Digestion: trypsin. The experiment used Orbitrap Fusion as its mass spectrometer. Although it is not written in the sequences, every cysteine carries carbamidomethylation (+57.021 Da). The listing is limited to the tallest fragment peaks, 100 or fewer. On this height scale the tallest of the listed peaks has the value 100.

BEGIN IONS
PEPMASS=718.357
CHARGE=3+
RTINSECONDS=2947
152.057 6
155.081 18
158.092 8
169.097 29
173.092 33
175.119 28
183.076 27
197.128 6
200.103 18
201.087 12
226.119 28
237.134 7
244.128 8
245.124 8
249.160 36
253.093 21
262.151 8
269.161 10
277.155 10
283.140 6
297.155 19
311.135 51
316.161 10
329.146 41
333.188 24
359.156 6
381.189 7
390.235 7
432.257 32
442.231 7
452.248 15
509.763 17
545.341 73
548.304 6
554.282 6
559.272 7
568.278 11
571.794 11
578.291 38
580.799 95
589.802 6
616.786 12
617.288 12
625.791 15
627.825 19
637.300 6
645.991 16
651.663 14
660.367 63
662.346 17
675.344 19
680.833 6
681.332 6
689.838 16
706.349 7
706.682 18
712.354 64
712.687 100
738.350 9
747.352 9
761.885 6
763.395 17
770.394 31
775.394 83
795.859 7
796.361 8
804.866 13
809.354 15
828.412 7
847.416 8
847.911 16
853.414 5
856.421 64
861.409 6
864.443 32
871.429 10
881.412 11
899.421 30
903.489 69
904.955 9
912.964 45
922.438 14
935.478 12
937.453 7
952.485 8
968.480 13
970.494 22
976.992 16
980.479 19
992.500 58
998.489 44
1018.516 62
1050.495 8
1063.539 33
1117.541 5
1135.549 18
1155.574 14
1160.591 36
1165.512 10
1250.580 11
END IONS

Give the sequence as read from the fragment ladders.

Precursor at m/z 718.357 and 3+, hence neutral mass 2152.049 Da.

y series, reading in from the C-terminus, initial value water plus a proton (19.018):
y1 175.119: +156.101 = R
y2 262.151: +87.032 = S
y3 333.188: +71.037 = A
y4 432.257: +99.069 = V
y5 545.341: +113.084 = L/I
y6 660.367: +115.026 = D
y7 775.394: +115.027 = D
y8 903.489: +128.095 = K
y9 1018.516: +115.027 = D
y10 1155.574: +137.058 = H
Subtracting the last y ion from MH+: 997.48 = an unassigned stretch

b series from the N-terminal end, starting value H+ (1.007):
b2 201.087: +200.080 = maybe A + E; order not shown
b3 329.146: +128.059 = Q
b4 442.231: +113.085 = L/I
b? 899.421: +457.190 = an unassigned stretch
b? 998.489: +99.068 = V
b? 1135.549: +137.060 = H
b? 1250.580: +115.031 = D

The steps fix [200.080]QL[457.190]VHDKDDLVASR, where a mass stands for residues that they leave open. L stands for leucine or isoleucine, which have the same mass.

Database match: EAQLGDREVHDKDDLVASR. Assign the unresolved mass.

EA weighs 200.080, for the gap of 200.080.
GDRE weighs 457.192, for the gap of 457.190.
Peptide mass: 2152.051 Da (calculated).

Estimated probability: 99%
Ions assigned: 712.687: precursor-NH3^3+ | 775.394: y7 | 545.341: y5 | 903.489: y8 | 856.421: y15^2+ | 712.354: precursor-H2O^3+ | 660.367: y6 | 1018.516: y9 | 311.135: b3-H2O | 912.964: y16^2+ | 998.489: b9 | 329.146: b3 | 578.291: y10^2+ | 173.092: a2 | 432.257: y4 | 899.421: b8 | 175.119: y1 | 183.076: b2-H2O | 333.188: y3 | 970.494: a9 | 253.093: internal HD | 675.344: y18^3+ | 627.825: y11^2+ | 980.479: b9-H2O | 200.103: internal AQ | 1135.549: b10 | 509.763: y9^2+ | 976.992: y17^2+ | 847.911: y15-NH3^2+ | 689.838: b12^2+ | 625.791: b11^2+ | 452.248: y8^2+ | 1155.574: y10 | 651.663: y17^3+ | 968.480: y17-NH3^2+ | 804.866: b14^2+ | 201.087: b2 | 617.288: b11-H2O^2+ M+1 | 616.786: b11-H2O^2+ | 1250.580: b11 | 881.412: b8-H2O | 568.278: b10^2+ | 871.429: a8 | 316.161: y3-NH3 | 738.350: b13-H2O^2+ | 747.352: b13^2+ | 847.416: y15-H2O^2+ | 262.151: y2 | 245.124: y2-NH3 | 244.128: internal DK | 158.092: y1-NH3 | 796.361: b14-H2O^2+ M+1 | 237.134: internal VH | 937.453: b17-H2O^2+ | 559.272: b10-H2O^2+ | 381.189: internal HDK | 442.231: b4 | 795.859: b14-H2O^2+ | 681.332: b12-NH3^2+ | 680.833: b12-H2O^2+ | 861.409: b15^2+ | 359.156: internal DKD | 761.885: y13-NH3^2+ | 1117.541: b10-H2O
Likely co-fragmented peptide: LYPAGATTNSASGVK, 2+, precursor 718.87. Ions: 277.155: b2 | 390.235: y4 | 548.304: y6 | 662.346: y7 | 763.395: y8 | 864.443: y9 | 935.478: y10 | 992.500: y11 | 1063.539: y12 | 1160.591: y13